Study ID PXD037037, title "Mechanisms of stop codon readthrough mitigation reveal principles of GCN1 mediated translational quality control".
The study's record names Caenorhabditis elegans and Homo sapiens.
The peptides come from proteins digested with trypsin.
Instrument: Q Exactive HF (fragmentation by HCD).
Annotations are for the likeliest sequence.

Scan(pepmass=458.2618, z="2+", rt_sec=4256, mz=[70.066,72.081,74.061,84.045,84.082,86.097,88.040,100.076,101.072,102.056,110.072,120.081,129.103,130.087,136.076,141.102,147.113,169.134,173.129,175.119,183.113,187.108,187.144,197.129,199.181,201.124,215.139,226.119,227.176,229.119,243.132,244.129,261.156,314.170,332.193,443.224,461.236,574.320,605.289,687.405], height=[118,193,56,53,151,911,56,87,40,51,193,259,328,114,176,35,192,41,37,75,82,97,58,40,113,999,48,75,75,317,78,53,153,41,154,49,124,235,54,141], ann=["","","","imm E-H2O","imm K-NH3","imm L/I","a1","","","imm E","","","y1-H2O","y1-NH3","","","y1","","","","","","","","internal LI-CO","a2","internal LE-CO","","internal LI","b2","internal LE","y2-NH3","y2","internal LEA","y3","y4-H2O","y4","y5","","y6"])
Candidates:
1. DLILEANK: 0.99
Modified residues: none
Precursor error: +1.9 ppm
Matched intensity: 72%
Backbone bonds with an ion: 6 of 7
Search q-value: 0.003
Organism: Caenorhabditis elegans